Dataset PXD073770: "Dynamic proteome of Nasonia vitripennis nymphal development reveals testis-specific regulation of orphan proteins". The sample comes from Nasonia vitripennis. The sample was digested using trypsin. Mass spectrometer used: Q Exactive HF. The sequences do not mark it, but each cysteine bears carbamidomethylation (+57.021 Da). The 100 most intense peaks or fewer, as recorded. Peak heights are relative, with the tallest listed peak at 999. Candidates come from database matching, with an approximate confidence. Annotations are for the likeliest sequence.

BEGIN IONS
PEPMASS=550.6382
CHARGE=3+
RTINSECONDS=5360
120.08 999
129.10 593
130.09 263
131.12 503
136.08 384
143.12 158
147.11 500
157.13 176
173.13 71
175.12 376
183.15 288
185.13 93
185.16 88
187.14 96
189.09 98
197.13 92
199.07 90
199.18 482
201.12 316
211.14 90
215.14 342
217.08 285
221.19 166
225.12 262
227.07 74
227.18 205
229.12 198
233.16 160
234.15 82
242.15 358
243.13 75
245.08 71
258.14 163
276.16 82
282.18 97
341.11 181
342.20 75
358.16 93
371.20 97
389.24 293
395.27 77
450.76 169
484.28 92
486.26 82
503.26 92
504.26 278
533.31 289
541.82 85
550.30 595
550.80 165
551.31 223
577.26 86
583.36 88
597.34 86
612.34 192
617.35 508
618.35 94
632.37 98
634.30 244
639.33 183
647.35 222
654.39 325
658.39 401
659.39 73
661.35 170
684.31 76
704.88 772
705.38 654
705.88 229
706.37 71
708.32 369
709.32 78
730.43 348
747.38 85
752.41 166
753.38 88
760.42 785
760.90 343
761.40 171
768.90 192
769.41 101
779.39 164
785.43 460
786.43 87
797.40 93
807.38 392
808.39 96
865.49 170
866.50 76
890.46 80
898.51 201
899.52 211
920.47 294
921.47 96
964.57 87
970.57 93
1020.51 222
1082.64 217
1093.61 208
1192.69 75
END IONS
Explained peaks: 704.88 = y12++ | 705.38 = y12++ isotope | 129.10 = y1-H2O | 617.35 = y5 | 147.11 = y1 | 807.38 = b7 | 708.32 = b6 | 242.15 = b2 | 730.43 = y6 | 920.47 = b8 | 389.24 = y3 | 504.26 = y4 | 130.09 = y1-NH3 | 225.12 = b2-NH3 | 1093.61 = y9 | 768.90 = y13++ | 661.35 = y11++ | 779.39 = a7 | 258.14 = y2-H2O | 769.41 = y13++ isotope | 921.47 = b8 isotope | 808.39 = b7 isotope | 618.35 = y5 isotope | 358.16 = internal-DLE | 276.16 = y2 | 486.26 = y4-H2O | 709.32 = b6 isotope | 342.20 = internal-IID | 1192.69 = y10
Plausible peptides:
1) LQSEVEVLIIDLEK + a sodium ion in place of a proton (+21.982 Da) (site open) - good
Protein: Paramyosin (100114679, A0A7M7H8N9); Measured neutral mass: 1648.893 Da